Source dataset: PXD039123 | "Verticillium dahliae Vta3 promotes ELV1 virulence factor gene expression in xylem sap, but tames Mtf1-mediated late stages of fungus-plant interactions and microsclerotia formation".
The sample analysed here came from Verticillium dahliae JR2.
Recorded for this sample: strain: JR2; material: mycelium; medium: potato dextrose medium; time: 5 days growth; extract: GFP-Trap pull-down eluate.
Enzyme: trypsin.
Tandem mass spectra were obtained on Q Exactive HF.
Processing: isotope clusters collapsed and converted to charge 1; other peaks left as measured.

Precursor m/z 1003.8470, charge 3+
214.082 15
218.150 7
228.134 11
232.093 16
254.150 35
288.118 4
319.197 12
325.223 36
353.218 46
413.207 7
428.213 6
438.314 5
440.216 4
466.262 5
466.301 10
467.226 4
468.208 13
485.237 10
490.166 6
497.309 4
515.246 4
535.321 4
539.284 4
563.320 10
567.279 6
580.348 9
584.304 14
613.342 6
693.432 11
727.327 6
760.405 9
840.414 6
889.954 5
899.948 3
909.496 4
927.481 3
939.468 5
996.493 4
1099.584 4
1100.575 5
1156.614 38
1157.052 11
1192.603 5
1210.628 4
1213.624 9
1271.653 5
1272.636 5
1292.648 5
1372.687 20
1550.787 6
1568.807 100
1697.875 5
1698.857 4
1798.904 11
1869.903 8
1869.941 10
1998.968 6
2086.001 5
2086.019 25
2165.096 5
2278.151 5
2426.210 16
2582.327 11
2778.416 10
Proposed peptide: (cam)-SSPVGVINLSEATEPVTDGPNKFFFTAK (50%); else none of these (50%)
Fragment assignments: 214.082: b2-H2O; 218.150: y2; 228.134: internal IN; 232.093: b2; 254.150: internal PVG; 288.118: internal SEA; 319.197: y3; 353.218: internal PVGV; 428.213: b4; 466.262: y4; 466.301: internal PVGVI; 467.226: b5-H2O; 485.237: b5; 567.279: internal PVTDGP; 580.348: internal PVGVIN; 584.304: b6; 613.342: y5; 760.405: y6; 840.414: y15-H2O++; 899.948: y16++; 1099.584: y9; 1156.614: y10; 1157.052: y21++; 1213.624: y22++; 1271.653: y11; 1272.636: b24++; 1372.687: y12; 1550.787: y14-H2O; 1568.807: y14; 1697.875: y15; 1798.904: y16; 1869.941: y17; 1998.968: y18; 2086.019: y19; 2426.210: y22; 2582.327: y24; 2778.416: y26